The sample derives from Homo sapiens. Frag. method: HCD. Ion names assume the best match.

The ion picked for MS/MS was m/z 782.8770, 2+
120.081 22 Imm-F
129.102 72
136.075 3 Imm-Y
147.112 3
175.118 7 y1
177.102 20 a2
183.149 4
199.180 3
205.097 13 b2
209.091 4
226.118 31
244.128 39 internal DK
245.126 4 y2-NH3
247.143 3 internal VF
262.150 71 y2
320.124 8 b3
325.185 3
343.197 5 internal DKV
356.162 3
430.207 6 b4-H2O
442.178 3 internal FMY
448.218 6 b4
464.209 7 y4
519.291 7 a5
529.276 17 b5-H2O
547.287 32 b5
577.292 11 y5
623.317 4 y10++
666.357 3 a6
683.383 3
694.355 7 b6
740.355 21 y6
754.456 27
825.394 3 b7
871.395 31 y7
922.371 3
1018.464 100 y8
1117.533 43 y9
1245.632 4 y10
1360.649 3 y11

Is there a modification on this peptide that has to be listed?
No.

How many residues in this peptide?
It has 13 residues.

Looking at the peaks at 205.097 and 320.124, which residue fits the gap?
The difference is 115.027, which corresponds to aspartate (D), residue mass 115.027.

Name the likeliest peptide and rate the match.
GFDKVFMYLSDSR
Confidence in the match: 99%
Runners-up: nothing close

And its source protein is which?
Uromodulin (UMOD, P07911), residues 353 to 365.

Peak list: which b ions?
b2, b3, b4, b5, b6 and b7.